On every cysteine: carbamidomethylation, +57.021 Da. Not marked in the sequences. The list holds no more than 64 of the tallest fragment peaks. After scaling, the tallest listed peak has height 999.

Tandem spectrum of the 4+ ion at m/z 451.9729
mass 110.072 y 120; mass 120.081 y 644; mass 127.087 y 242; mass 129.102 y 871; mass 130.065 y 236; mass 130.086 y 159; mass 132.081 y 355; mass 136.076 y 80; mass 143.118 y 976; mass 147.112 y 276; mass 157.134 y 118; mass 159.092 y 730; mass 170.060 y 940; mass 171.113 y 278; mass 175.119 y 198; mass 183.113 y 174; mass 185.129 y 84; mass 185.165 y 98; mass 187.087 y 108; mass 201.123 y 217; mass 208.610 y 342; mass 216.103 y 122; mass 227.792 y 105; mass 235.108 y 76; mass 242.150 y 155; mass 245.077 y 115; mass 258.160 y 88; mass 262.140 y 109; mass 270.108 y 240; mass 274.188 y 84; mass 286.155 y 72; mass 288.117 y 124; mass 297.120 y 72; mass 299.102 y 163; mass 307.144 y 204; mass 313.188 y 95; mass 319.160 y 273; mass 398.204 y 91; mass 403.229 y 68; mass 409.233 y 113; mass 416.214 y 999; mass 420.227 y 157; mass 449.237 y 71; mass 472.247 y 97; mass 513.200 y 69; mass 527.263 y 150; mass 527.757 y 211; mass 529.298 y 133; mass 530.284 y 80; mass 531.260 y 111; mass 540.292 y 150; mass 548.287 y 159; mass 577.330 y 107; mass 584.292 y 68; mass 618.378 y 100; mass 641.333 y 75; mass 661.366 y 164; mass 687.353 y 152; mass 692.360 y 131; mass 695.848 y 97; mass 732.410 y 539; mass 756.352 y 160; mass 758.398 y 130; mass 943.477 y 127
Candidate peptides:
- WEVDEMKETKLPGDK (0.90)
Mods: none | Elemental formula: C79H125N19O27S | Theoretical neutral mass: 1803.8713 Da | Mass error: -4.9 ppm | Bonds covered: 6 of 14 | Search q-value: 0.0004 | Protein match: Calnexin (Canx, P35564) | Residues: 105-119 | Taxon: Mus musculus | Measured neutral mass: 1803.862 Da
Annotation: 129.102: y1-H2O, 130.086: y1-NH3, 147.112: y1, 159.092: imm. W, 208.610: y4²⁺, 262.140: y2, 270.108: int PGD, 319.160: y3, 398.204: y4-H2O, 416.214: y4, 529.298: y5, 695.848: y12²⁺
Likely interfering peptide: VWQGQAFHLDR, charge 3, m/z 452.90; its peaks: 175.119: y1, 286.155: b2, 403.229: y3, 540.292: y4, 687.353: y5, 758.398: y6, 943.477: y8

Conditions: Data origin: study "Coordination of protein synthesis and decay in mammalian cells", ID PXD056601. The sample comes from Mus musculus. enzyme=trypsin. MS/MS on Orbitrap Exploris 480, fragmentation by HCD.